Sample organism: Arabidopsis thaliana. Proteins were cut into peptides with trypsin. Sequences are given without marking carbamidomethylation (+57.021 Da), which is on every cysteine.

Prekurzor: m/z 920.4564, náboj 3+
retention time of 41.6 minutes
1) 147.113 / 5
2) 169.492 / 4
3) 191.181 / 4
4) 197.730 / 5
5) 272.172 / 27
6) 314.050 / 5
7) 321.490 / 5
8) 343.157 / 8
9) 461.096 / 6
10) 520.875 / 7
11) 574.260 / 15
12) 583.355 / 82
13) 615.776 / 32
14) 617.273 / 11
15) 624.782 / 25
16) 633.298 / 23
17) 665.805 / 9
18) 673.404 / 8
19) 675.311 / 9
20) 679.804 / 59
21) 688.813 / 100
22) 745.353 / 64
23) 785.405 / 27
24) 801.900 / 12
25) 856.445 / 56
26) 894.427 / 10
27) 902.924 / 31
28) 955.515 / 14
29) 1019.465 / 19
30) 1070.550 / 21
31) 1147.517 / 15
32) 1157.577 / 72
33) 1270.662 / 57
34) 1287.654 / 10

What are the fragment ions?
  688.813 b12^2
  583.355 y5
  1157.577 y11
  745.353 b13^2
  679.804 b12-18^2
  1270.662 y12
  856.445 y8
  615.776 b11-18^2
  902.924 b16^2
  272.172 y2
  785.405 y7
  624.782 b11^2
  1070.550 y10
  1019.465 b9
  574.260 b10^2
  1147.517 b10
  955.515 y9
  801.900 b14^2
  617.273 b5
  894.427 b16-17^2
  343.157 b3

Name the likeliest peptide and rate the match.
NEVHHSVSEQTQILSDVASDPTLPR - 0.99

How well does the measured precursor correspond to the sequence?
Calculation gives m/z 920.4580, hence an error of -1.7 ppm.